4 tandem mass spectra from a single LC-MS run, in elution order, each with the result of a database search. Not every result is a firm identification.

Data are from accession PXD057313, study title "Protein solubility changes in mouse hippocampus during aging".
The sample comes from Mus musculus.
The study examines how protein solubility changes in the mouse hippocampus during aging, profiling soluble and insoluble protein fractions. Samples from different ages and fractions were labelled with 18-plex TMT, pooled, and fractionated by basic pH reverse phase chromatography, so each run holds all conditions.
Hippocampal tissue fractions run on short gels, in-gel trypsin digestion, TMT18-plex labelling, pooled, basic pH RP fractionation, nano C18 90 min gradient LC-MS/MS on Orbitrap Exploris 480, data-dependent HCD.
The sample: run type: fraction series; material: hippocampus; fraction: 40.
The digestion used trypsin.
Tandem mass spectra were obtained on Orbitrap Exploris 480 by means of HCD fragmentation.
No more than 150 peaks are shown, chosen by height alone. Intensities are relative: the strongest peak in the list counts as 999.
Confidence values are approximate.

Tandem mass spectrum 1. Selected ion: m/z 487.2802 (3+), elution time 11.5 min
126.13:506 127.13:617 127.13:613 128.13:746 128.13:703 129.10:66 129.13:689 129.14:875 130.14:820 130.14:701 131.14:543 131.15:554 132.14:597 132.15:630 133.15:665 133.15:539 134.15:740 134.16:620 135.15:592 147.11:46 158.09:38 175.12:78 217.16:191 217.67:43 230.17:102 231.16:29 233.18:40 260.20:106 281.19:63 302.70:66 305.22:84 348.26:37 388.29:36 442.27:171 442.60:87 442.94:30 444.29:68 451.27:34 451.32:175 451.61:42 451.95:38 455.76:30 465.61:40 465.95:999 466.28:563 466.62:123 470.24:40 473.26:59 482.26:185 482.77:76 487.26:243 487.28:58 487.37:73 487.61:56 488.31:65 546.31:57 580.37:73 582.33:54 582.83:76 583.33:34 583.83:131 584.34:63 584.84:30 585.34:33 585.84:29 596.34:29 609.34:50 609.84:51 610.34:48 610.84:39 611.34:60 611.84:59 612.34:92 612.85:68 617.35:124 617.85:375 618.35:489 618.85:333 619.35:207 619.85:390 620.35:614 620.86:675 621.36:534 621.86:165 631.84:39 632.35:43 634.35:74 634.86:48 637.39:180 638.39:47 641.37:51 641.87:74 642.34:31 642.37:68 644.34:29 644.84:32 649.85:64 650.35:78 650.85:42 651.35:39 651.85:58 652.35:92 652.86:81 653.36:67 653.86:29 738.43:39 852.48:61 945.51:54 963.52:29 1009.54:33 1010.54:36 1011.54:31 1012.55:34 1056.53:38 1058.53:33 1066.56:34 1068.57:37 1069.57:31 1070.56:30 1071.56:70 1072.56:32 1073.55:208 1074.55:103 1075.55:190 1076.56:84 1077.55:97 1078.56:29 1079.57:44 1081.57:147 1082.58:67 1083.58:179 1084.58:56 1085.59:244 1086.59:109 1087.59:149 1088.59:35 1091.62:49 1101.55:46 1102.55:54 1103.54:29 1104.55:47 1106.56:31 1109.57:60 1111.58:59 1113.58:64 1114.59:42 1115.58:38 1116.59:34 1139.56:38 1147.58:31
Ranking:
* [TMTpro]-RM[Oxidation]NTGEK[TMTpro] - 0.90
Monoisotopic mass: 1458.8110 Da; Explained intensity: 59%; Bonds covered: 6 of 6; Precursor neutral mass: 1458.819 Da
Fragment matches: 465.95 precursor-CH4SO³⁺, 129.14 reporter, 130.14 reporter, 128.13 reporter, 134.15 reporter, 128.13 reporter, 130.14 reporter, 129.13 reporter, 133.15 reporter, 132.15 reporter, 134.16 reporter, 127.13 reporter, 620.35 y3-NH3, 127.13 reporter, 132.14 reporter, 135.15 reporter, 466.28 precursor-CH4SO³⁺ M+1, 131.15 reporter, 131.14 reporter, 133.15 reporter, 126.13 reporter, 637.39 y3, 451.32 y1, 466.62 precursor-CH4SO³⁺ M+2, 305.22 whole tag, 580.37 y2, 852.48 y5, 487.28 precursor³⁺, 487.61 precursor³⁺ M+1, 945.51 b6-CH4SO, 638.39 y3 M+1, 738.43 y4, 231.16 b1²⁺

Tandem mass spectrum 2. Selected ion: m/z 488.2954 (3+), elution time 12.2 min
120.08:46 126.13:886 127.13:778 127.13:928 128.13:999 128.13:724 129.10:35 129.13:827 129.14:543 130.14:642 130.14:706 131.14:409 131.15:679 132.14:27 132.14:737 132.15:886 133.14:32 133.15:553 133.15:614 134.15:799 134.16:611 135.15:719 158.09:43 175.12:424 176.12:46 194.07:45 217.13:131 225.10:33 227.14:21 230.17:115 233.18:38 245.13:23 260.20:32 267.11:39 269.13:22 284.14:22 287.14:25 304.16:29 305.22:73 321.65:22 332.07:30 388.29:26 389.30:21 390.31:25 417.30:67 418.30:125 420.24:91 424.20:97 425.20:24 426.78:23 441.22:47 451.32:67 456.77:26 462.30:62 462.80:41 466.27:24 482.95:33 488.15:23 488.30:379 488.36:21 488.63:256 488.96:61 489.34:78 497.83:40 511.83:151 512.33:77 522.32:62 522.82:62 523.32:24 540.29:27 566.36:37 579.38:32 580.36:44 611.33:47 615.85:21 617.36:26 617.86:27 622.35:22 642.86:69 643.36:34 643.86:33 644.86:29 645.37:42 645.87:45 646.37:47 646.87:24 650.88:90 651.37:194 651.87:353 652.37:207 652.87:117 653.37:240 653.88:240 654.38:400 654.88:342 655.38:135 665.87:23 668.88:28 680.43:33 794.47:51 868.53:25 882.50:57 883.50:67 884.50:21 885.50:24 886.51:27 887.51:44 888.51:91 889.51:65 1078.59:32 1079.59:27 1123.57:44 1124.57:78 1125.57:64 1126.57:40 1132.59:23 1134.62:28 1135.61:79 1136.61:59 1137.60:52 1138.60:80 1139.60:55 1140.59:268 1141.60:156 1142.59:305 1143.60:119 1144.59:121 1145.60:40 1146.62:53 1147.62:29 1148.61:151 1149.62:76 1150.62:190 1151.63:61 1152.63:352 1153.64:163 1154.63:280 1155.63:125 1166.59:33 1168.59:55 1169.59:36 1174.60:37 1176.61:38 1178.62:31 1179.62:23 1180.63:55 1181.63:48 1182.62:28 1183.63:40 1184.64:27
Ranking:
* [TMTpro]-DK[TMTpro]AVHER - 0.95
Monoisotopic mass: 1461.8549 Da; Explained intensity: 65%; Bonds covered: 6 of 6; Precursor neutral mass: 1461.864 Da
Fragment matches: 128.13 reporter, 127.13 reporter, 126.13 reporter, 132.15 reporter, 129.13 reporter, 134.15 reporter, 127.13 reporter, 132.14 reporter, 128.13 reporter, 135.15 reporter, 130.14 reporter, 131.15 reporter, 130.14 reporter, 133.15 reporter, 134.16 reporter, 133.15 reporter, 129.14 reporter, 175.12 y1, 131.14 reporter, 488.30 precursor³⁺, 488.63 precursor³⁺ M+1, 511.83 b4²⁺, 424.20 y3-NH3, 420.24 b1, 512.33 b4²⁺ M+1, 305.22 whole tag, 522.82 y6²⁺ M+1, 462.30 b3²⁺, 522.32 y6²⁺, 488.96 precursor³⁺ M+2, 441.22 y3, 611.33 y5, 176.12 y1 M+1, 580.36 b5²⁺, 158.09 y1-NH3, 462.80 b3²⁺ M+1, 133.14 reporter, 304.16 y2, 540.29 y4, 132.14 reporter, 287.14 y2-NH3, 523.32 y6²⁺ M+2, 425.20 y3-NH3 M+1, 426.78 b2²⁺

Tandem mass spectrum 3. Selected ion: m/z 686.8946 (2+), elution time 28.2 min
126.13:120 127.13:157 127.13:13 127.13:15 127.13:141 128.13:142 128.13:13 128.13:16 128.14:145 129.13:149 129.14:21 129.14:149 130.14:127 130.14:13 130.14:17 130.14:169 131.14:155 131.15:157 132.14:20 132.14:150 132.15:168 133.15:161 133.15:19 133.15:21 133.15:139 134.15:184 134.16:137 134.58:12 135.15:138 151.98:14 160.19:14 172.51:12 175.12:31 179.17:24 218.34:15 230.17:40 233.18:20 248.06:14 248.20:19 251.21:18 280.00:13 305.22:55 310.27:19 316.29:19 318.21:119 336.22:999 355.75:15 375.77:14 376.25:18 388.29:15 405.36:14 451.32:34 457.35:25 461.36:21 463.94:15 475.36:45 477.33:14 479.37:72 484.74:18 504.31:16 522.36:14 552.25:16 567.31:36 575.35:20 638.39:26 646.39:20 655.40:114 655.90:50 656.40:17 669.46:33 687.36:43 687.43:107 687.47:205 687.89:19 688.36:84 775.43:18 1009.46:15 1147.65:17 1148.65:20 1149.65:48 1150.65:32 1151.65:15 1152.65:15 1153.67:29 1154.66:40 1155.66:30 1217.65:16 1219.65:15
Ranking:
* [TMTpro]-AQAAEM[Oxidation]K[TMTpro] - 0.85
* something else - 0.15
Monoisotopic mass: 1371.7677 Da; Explained intensity: 53%; Bonds covered: 6 of 6; Precursor neutral mass: 1371.775 Da
Fragment matches: 134.15 reporter, 130.14 reporter, 132.15 reporter, 133.15 reporter, 131.15 reporter, 127.13 reporter, 131.14 reporter, 132.14 reporter, 129.14 reporter, 129.13 reporter, 128.14 reporter, 128.13 reporter, 127.13 reporter, 133.15 reporter, 135.15 reporter, 134.16 reporter, 130.14 reporter, 126.13 reporter, 305.22 whole tag, 451.32 y1, 129.14 reporter, 133.15 reporter, 132.14 reporter, 646.39 b4, 575.35 b3, 133.15 reporter, 376.25 b1, 775.43 b5, 130.14 reporter, 504.31 b2, 128.13 reporter, 127.13 reporter, 127.13 reporter, 130.14 reporter, 128.13 reporter

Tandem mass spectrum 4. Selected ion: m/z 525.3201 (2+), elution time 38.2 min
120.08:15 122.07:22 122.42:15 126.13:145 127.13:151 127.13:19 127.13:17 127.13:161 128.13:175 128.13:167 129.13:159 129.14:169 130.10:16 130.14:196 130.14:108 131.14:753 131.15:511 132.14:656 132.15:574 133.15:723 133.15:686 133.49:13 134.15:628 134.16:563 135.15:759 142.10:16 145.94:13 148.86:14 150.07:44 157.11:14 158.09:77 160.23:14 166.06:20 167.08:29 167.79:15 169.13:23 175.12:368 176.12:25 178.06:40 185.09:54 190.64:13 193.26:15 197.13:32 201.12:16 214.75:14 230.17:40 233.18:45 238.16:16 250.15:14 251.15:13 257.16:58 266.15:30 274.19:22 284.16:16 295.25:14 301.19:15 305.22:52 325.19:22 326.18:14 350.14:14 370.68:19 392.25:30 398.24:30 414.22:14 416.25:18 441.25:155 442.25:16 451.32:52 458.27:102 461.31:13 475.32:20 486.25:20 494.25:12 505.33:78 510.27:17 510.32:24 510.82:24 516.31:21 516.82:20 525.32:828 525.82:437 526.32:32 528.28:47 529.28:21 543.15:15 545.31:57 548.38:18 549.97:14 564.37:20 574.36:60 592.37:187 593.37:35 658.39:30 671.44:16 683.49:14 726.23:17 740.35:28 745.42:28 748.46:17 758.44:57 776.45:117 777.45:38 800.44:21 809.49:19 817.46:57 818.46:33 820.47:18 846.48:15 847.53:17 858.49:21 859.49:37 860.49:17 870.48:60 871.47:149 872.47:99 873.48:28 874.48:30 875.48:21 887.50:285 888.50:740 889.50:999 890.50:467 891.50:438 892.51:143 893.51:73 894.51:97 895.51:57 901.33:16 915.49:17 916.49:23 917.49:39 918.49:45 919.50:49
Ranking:
* [TMTpro]-SLSPSVR - 0.55
* something else - 0.45
Precursor neutral mass: 1048.626 Da
Fragment matches: 525.32 precursor²⁺, 135.15 reporter, 131.14 reporter, 133.15 reporter, 133.15 reporter, 132.14 reporter, 134.15 reporter, 132.15 reporter, 134.16 reporter, 131.15 reporter, 525.82 precursor²⁺ M+1, 175.12 y1, 130.14 reporter, 592.37 b3, 128.13 reporter, 129.14 reporter, 128.13 reporter, 127.13 reporter, 129.13 reporter, 441.25 y4-NH3, 127.13 reporter, 126.13 reporter, 776.45 b5, 130.14 reporter, 458.27 y4, 505.33 b2, 158.09 y1-NH3, 574.36 b3-H2O, 257.16 y2-NH3, 545.31 y5, 758.44 b5-H2O, 305.22 whole tag, 528.28 y5-NH3, 777.45 b5 M+1, 593.37 b3 M+1, 526.32 precursor²⁺ M+2, 266.15 int PSV-H2O, 658.39 y6, 392.25 b1, 176.12 y1 M+1, 274.19 y2, 529.28 y5-NH3 M+1, 516.31 precursor-H2O²⁺, 564.37 a3, 516.82 precursor-H2O²⁺ M+1, 127.13 reporter, 748.46 a5, 127.13 reporter, 284.16 int PSV, 442.25 y4-NH3 M+1, 157.11 y1-H2O